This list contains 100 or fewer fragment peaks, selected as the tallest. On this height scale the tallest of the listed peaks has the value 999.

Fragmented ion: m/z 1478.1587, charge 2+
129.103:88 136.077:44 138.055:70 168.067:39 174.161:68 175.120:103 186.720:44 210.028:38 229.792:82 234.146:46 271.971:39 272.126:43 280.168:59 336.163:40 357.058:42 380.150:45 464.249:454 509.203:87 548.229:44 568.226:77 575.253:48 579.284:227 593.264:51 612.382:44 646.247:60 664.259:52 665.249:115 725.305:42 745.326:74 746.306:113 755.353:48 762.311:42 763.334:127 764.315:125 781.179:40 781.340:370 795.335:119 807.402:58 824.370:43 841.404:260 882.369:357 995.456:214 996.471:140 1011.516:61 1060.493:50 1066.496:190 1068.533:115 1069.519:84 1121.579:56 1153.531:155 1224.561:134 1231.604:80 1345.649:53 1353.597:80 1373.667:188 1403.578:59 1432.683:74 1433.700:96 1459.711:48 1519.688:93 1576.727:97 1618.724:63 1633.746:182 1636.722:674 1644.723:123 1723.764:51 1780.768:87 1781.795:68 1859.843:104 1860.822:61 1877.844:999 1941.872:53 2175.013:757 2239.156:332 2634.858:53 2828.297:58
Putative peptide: TSTYDNVPSLPGSPGEEASALSSQAC[+57.0215]DSK [99%]
Modified residues: carbamidomethylation on C26 | Theoretical neutral mass: 2954.3087 Da | Error: -2.0 ppm | Cleavages seen: 15 of 28 | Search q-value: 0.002 | From protein: Rho GTPase-activating protein 25 (ARHGAP25, P42331) | Location: 499-527 | Organism: Homo sapiens | Neutral mass: 2954.303 Da
Matched peaks: 1877.844 y19, 2175.013 y22, 1636.722 y16, 781.340 b7, 882.369 y8, 995.456 y9, 1066.496 y10, 1153.531 y11, 1224.561 y12, 763.334 b7-H2O, 764.315 b7-NH3, 795.335 y7, 665.249 b6-NH3, 1859.843 y19-H2O, 129.103 y1-H2O, 509.203 y4, 1780.768 y18, 1353.597 y13, 568.226 b5, 1618.724 y16-H2O, 1860.822 y19-NH3, 664.259 b6-H2O, 1723.764 y17, 1060.493 b10-H2O, 234.146 y2, 380.150 TYD internal, 136.077 Y immonium, 272.126 b3-H2O

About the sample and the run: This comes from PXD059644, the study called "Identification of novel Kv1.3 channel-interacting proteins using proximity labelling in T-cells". In terms of species, the sample is from Homo sapiens. Experimental condition: strain: Jurkat clone E6-1; material: cells; medium: RPMI-1640 with 10% FBS. Enzymatic digestion was performed using trypsin. The mass spectrometer was Q Exactive. These are deconvoluted peaks, so an ion of higher charge, the precursor included, can appear at its 1+ m/z.